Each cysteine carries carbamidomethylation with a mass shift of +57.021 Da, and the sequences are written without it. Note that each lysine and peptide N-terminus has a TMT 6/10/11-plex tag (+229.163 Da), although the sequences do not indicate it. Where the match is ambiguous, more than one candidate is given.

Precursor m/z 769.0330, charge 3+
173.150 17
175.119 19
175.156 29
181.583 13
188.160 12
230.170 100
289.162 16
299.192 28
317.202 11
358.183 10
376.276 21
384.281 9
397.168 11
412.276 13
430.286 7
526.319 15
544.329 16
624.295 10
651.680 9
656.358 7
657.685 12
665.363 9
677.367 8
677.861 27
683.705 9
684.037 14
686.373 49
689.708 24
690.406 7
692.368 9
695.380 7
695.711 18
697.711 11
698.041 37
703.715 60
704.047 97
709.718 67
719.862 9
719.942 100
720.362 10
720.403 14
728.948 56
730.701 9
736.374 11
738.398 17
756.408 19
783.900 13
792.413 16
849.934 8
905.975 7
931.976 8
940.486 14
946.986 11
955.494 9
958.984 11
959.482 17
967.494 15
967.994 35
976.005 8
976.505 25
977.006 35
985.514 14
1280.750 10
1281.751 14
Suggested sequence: S[+79.9663]INPDNSANRKNS[+79.9663]NR
Probability correct: 70%
Not ruled out: S[+79.9663]INPDNS[+79.9663]ANRKNSNR, 20%
Positional isomers that this scan does not fully resolve.
Ions assigned for the first candidate: y1 at 175.12 | cleaved tag at 230.17 | y2 at 289.16 | y3-H3PO4 at 358.18 | b1 at 397.17 | b2-H3PO4 at 412.28 | b3-H3PO4 at 526.32 | b3 at 624.30 | y10-H3PO4++ at 686.37 | parent-H3PO4+++ at 736.37 | b5-H3PO4 at 738.40 | y12-H3PO4++ at 792.41 | y14-H3PO4++ at 905.98

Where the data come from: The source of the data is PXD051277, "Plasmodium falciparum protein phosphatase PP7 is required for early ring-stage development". Species sampled: Plasmodium falciparum 3D7. The sample: strain: 3D7 DiCre PP7-HA:loxP; material: schizonts (saponin-lysed parasite pellet); medium: RPMI 1640 with Albumax II in human erythrocytes; extract: SMOAC phosphopeptide enrichment, basic reversed-phase fractionation; tmt channels: vehicle (DMSO) vs rapamycin-induced PP7 disruption, 5 each; fraction: fraction 4. Proteolysis: trypsin. The measurements used Orbitrap Eclipse as the mass spectrometer and HCD for fragmentation.